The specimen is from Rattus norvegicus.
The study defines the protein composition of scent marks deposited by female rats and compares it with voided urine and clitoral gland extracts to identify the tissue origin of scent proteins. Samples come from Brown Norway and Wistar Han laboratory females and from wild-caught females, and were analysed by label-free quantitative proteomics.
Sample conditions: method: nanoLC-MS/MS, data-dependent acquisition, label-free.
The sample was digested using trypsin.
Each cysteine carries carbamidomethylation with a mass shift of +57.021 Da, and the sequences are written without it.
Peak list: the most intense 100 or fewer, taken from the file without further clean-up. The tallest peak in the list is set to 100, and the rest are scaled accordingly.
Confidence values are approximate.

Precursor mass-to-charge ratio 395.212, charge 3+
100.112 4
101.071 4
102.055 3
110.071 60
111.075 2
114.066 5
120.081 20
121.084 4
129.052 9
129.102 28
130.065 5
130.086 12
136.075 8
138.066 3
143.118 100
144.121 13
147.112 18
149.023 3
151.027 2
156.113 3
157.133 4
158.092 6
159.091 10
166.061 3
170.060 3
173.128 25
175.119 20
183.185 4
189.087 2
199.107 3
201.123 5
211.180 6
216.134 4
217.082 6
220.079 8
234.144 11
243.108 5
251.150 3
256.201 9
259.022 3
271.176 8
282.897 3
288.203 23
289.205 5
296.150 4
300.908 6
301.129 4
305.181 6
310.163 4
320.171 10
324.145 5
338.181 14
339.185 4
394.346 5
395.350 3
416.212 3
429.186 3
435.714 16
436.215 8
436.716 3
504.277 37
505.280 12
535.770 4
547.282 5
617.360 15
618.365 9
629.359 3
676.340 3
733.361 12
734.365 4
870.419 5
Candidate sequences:
- ISLHWNQASK (confidence 99%)
Modifications: none
Formula: C53H82N16O15
Bonds covered: 8 of 9
Protein match: Zinc-alpha-2-glycoprotein (Azgp1, Q63678)
Residues: 230-239
Protein's organism: Rattus norvegicus
Annotation: 101.071 -> Imm-Q, 110.071 -> Imm-H, 111.075 -> Imm-H iso1, 129.102 -> y1-H2O+, 130.086 -> y1-NH3+, 147.112 -> y1+, 159.091 -> Imm-W, 173.128 -> a2+, 201.123 -> b2+, 216.134 -> y2-H2O+, 234.144 -> y2+, 305.181 -> y3+, 320.171 -> int(SLH-H2O), 338.181 -> int(SLH), 339.185 -> int(SLH) iso1, 416.212 -> y4-NH3+, 429.186 -> int(WNQ), 435.714 -> y7++, 436.215 -> y7++ iso1, 436.716 -> y7++ iso2, 535.770 -> y9++, 547.282 -> y5+, 733.361 -> y6+, 734.365 -> y6+ iso1, 870.419 -> y7+